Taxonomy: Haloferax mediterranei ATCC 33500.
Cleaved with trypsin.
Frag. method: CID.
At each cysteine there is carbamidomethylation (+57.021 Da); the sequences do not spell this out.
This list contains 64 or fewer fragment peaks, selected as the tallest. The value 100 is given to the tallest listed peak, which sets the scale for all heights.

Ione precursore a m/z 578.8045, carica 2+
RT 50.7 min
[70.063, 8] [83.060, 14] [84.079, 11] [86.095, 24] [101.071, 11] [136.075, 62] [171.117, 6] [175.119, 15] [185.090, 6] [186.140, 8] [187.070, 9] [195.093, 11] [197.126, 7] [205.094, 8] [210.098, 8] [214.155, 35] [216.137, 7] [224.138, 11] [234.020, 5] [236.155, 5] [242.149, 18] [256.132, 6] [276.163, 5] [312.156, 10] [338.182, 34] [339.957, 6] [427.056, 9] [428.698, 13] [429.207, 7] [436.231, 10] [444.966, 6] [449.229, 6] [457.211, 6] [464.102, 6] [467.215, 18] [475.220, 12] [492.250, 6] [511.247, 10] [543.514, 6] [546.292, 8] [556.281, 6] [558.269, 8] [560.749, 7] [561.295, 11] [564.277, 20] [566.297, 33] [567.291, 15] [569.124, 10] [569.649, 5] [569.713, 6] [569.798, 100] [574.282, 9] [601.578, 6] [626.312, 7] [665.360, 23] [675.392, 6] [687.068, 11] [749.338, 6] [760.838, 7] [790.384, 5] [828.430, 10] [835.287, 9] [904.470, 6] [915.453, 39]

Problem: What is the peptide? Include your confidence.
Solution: QLSYVVEYR [near certain]

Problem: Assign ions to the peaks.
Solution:
- 86.095: imm L/I
- 101.071: a1
- 136.075: imm Y
- 175.119: y1
- 214.155: a2
- 224.138: b2-H2O
- 242.149: b2
- 312.156: b3-NH3
- 338.182: y2
- 449.229: y7-H2O++
- 475.220: b4-NH3
- 492.250: b4
- 566.297: y4
- 569.798: prec-H2O++
- 574.282: b5-NH3
- 665.360: y5
- 828.430: y6
- 915.453: y7

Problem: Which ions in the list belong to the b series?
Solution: b2 and b4.

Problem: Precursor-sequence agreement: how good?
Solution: With a calculated m/z of 578.8035, the error comes to +1.7 ppm.

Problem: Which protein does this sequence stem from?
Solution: Sialidase-1 (HFX_2800, I3R8B4), residues 372 to 380 (shared; other genes: 1).

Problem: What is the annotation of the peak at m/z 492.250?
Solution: Ion: b4. m/z: 492.250. Corresponds to the first 4 residues (QLSY), charge 1+.